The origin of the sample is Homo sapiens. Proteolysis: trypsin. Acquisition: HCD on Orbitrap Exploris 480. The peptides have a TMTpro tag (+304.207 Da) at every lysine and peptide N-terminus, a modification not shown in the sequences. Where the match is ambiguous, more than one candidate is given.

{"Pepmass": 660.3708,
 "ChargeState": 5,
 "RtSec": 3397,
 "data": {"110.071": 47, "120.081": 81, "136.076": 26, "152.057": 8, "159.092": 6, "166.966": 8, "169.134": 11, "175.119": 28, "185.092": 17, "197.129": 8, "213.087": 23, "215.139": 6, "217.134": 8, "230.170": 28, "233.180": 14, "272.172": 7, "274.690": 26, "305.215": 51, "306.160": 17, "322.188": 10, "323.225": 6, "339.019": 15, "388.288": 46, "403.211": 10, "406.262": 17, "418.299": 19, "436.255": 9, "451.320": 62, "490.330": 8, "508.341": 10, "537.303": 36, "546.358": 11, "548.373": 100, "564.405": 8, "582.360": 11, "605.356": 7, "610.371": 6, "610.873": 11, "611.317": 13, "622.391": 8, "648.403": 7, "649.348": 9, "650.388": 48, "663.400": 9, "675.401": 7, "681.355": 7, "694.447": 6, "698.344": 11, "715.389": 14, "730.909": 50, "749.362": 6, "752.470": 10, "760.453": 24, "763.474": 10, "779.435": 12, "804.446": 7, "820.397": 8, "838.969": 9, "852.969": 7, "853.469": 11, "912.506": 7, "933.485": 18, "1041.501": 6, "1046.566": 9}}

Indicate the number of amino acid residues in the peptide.
22 residues long.

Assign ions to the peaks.
120.08	immonium F
185.09	internal SP
213.09	internal DP
274.69	y2++
305.22	whole tag
406.26	b1
451.32	y1
490.33	internal GK
537.30	b2
548.37	y2
611.32	internal PERLD
622.39	a3
648.40	internal GGKT
650.39	b3
663.40	y3
730.91	b10++
760.45	y4
763.47	b4
779.44	b11++
852.97	b12++
853.47	b12++ M+1

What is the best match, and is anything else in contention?
TMIISPERLDPFADGGKTPDPK [0.99]

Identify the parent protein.
Splicing factor 3B subunit 1 (SF3B1, O75533), residues 125 to 146.

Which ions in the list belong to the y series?
y1, y2, y3 and y4.

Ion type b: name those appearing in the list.
b1, b2, b3, b4, b10, b11 and b12.